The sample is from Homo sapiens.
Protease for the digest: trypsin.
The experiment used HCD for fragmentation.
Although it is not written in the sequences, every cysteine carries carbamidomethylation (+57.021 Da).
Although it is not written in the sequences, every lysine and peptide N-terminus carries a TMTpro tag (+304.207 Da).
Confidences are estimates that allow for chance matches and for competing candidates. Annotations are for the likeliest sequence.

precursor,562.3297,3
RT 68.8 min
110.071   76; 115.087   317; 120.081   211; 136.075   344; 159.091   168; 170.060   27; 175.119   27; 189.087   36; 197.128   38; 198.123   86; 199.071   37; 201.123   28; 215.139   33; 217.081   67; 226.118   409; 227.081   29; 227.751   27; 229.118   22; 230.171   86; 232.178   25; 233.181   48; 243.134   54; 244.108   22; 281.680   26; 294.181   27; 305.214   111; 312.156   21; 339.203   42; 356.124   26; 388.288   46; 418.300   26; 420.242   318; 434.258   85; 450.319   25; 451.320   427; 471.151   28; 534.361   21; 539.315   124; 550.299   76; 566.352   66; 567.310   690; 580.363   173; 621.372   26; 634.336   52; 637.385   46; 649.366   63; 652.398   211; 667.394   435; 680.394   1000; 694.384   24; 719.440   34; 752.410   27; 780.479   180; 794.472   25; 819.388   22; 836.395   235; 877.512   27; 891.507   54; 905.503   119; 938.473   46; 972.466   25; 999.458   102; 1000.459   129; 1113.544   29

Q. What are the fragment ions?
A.
120.081 → imm. F
189.087 → int(SE-CO)
198.123 → int(PQ-CO)
199.071 → int(SE-H2O)
201.123 → int(LS)
217.081 → int(SE)
226.118 → int(PQ)
281.680 → y(2)-H2O 2+
305.214 → whole tag
339.203 → int(LPQ)
420.242 → b(1)
451.320 → y(1)
539.315 → a(2)
567.310 → b(2)
580.363 → y(2)
652.398 → a(3)
667.394 → y(3)
680.394 → b(3)
780.479 → y(4)
877.512 → a(5)
891.507 → y(5)-NH3
905.503 → b(5)

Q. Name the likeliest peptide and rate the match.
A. DFLPQLSEK
Est. probability: 0.99

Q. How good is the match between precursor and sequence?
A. By calculation the m/z is 562.3304, which means an error of -1.2 ppm.

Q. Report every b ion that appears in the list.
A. b1, b2, b3 and b5.